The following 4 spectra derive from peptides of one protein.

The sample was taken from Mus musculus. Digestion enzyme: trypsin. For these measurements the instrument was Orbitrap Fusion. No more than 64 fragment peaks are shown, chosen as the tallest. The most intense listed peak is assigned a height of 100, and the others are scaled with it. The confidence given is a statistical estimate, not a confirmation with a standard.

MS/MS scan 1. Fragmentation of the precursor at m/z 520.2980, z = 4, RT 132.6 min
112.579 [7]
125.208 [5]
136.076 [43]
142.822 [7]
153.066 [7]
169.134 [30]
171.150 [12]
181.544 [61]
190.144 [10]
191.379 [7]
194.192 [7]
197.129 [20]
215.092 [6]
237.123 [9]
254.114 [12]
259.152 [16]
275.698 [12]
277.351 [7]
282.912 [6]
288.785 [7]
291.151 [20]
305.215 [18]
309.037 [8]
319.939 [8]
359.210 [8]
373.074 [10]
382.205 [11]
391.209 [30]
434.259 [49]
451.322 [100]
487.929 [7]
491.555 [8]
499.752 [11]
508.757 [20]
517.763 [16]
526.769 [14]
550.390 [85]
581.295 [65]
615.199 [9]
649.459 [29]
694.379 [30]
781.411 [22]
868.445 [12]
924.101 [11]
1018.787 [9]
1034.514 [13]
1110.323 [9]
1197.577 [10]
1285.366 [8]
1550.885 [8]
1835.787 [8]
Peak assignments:
451.322 y1
550.390 y2
275.698 y2++
649.459 y3
434.259 b1
581.295 b2
694.379 b3
781.411 b4
868.445 b5
169.134 PV-CO internal
197.129 PV internal
136.076 immonium Y
305.215 intact tag
What it could be:
* [TMTpro]-EM[Oxidation]LSSTTYPVVVK[TMTpro], 99%

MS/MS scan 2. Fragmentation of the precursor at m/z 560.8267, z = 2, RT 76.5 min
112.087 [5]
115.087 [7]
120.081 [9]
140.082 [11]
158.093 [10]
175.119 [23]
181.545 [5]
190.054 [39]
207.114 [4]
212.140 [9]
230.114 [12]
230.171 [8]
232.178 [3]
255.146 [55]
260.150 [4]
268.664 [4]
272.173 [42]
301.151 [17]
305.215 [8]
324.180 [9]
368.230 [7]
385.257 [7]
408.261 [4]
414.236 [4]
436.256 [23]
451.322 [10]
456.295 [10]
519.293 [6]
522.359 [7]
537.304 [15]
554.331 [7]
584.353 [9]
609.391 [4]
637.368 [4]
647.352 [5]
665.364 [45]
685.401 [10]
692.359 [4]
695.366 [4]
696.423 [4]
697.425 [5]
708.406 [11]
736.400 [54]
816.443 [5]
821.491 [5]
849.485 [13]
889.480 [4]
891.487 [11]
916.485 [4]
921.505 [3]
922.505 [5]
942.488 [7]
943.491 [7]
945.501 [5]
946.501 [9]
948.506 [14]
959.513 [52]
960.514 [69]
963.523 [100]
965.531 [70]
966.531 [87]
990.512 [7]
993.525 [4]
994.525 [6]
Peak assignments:
175.119 y1
272.173 y2
385.257 y3
456.295 y4
584.353 y5
685.401 y6
436.256 b1
537.304 b2
665.364 b3
736.400 b4
849.485 b5
158.093 y1-NH3
255.146 y2-NH3
368.230 y3-NH3
519.293 b2-H2O
647.352 b3-H2O
408.261 a1
637.368 a3
708.406 a4
821.491 a5
301.151 TQA internal
414.236 TQAL internal
112.087 immonium R-NH3
305.215 intact tag
What it could be:
* [TMTpro]-MTQALPR, 99%

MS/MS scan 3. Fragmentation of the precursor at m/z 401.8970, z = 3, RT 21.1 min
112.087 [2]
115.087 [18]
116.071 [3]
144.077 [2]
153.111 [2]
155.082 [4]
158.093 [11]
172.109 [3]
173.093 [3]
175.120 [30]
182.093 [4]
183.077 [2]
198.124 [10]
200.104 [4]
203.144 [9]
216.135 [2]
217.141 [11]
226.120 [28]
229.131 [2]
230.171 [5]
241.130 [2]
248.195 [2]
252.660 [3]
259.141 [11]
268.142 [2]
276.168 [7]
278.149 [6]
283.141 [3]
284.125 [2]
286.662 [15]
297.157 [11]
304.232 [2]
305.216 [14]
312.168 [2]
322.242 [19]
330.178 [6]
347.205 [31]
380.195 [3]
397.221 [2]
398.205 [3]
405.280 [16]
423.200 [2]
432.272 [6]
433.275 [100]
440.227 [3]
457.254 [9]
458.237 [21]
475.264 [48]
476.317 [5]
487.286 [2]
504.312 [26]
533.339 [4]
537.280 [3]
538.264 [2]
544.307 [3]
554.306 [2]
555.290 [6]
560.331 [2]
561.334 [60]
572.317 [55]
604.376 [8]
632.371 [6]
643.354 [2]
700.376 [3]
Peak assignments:
175.120 y1
276.168 y2
347.205 y3
475.264 y4
572.317 y5
286.662 y5++
643.354 y6
700.376 y7
433.275 b1
504.312 b2
561.334 b3
632.371 b4
158.093 y1-NH3
259.141 y2-NH3
330.178 y3-NH3
457.254 y4-H2O
458.237 y4-NH3
229.131 y4-H2O++
554.306 y5-H2O
555.290 y5-NH3
278.149 y5-NH3++
487.286 b2-NH3
544.307 b3-NH3
405.280 a1
476.317 a2
533.339 a3
604.376 a4
155.082 AT-H2O internal
172.109 QA-CO internal
173.093 AT internal
198.124 PQ-CO internal
200.104 QA internal
226.120 PQ internal
297.157 APQ internal
398.205 PQAT internal
112.087 immonium R-NH3
305.216 intact tag
What it could be:
* [TMTpro]-QAGAPQATR, 99%

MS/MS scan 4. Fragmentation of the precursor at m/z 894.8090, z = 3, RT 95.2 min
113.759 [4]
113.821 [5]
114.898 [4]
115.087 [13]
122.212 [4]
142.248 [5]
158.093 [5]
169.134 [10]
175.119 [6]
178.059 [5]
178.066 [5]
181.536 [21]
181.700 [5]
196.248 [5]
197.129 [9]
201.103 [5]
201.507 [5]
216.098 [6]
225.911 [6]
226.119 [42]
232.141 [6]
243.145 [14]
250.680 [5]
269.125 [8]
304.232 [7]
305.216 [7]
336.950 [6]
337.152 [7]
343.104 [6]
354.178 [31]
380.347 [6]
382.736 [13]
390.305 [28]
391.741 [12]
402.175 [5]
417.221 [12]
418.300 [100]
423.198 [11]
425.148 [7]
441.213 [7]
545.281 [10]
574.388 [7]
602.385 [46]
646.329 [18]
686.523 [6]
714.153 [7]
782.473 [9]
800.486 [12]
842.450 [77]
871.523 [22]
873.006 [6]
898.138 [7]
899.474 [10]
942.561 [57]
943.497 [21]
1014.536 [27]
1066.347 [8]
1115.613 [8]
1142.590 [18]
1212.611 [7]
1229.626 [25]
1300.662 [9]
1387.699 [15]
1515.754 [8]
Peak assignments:
175.119 y1
232.141 y2
417.221 y4
545.281 y5
646.329 y6
842.450 y8
943.497 y9
1014.536 y10
1142.590 y11
1229.626 y12
1300.662 y13
1387.699 y14
1515.754 y15
418.300 b1
602.385 b3
800.486 b5
871.523 b6
942.561 b7
158.093 y1-NH3
1212.611 y12-NH3
782.473 b5-H2O
390.305 a1
574.388 a3
169.134 PV-CO internal
197.129 PV internal
216.098 QS internal
226.119 PQ internal
354.178 PQQ internal
441.213 PQQS internal
305.216 intact tag
What it could be:
* [TMTpro]-LPSPTAAPQQSASQATPVTQGQGR, 99%

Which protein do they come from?
Synapsin-1 (Syn1, O88935).

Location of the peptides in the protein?
EMLSSTTYPVVVK (257-269), MTQALPR (414-420), LPSPTAAPQQSASQATPVTQGQGR (508-531), QAGAPQATR (557-565).

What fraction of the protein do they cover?
53 of 706 residues covered (8%).